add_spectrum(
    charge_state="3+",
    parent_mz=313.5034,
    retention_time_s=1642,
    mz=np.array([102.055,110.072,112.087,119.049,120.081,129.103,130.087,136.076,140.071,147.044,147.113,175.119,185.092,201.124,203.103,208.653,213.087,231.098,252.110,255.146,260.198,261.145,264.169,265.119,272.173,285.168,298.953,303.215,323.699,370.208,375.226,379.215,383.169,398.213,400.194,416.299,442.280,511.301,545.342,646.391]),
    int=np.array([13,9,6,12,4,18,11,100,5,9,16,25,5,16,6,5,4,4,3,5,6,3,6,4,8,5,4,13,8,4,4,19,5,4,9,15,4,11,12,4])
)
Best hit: YETELKR
Reliability: 99%
Cleavages seen: 5 of 6
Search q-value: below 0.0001
Residues whose order the peaks leave open: Y1-E2
Labelled peaks:
  175.119 y1
  303.215 y2
  416.299 y3
  208.653 y3^2
  545.342 y4
  646.391 y5
  323.699 y5^2
  264.169 y4-H2O^2
  379.215 y6-H2O^2
  265.119 a2
  203.103 int. ET-CO
  213.087 int. ET-H2O
  231.098 int. ET
  102.055 imm. E
  112.087 imm. R-NH3
  136.076 imm. Y

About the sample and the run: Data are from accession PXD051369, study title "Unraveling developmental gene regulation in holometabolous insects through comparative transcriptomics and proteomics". Taxonomy: Bombyx mori. The protease used was trypsin. These are HCD spectra acquired on Orbitrap Exploris 480.